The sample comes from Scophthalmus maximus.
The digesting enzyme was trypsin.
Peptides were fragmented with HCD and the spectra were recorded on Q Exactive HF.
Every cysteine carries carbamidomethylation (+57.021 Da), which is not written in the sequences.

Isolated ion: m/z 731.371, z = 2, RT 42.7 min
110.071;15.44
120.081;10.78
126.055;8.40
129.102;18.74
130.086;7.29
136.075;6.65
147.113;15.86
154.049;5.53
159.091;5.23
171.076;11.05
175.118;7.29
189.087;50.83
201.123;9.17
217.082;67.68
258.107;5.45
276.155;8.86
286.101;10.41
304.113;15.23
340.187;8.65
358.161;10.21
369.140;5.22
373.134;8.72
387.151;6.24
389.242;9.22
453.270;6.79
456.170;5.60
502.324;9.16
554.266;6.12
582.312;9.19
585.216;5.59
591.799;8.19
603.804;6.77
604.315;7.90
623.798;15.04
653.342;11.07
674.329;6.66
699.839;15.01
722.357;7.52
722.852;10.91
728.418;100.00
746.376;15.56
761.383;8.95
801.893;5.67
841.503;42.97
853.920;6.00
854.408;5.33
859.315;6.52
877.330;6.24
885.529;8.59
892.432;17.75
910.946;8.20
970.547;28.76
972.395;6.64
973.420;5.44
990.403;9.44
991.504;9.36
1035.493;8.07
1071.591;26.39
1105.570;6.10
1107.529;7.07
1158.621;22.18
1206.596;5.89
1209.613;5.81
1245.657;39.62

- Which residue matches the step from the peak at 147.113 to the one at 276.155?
  gap=129.042; residue=glutamate (E); residue mass=129.043

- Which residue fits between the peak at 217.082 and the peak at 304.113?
  The residue matching the gap of 87.031 is serine (S), residue mass 87.032.

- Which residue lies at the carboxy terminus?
  K, that is, lysine.

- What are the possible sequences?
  {"SESSTELPELLEK": "99%"}

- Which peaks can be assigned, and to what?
  129.10 → y(1)-H2O
130.09 → y(1)-NH3
147.11 → y(1)
189.09 → a(2)
217.08 → b(2)
276.16 → y(2)
286.10 → b(3)-H2O
304.11 → b(3)
340.19 → internal ELP
373.13 → b(4)-H2O
389.24 → y(3)
453.27 → internal LPEL
502.32 → y(4)
582.31 → internal PELLE
722.85 → precursor-NH3(2+)
728.42 → y(6)
841.50 → y(7)
970.55 → y(8)
1071.59 → y(9)
1158.62 → y(10)
1245.66 → y(11)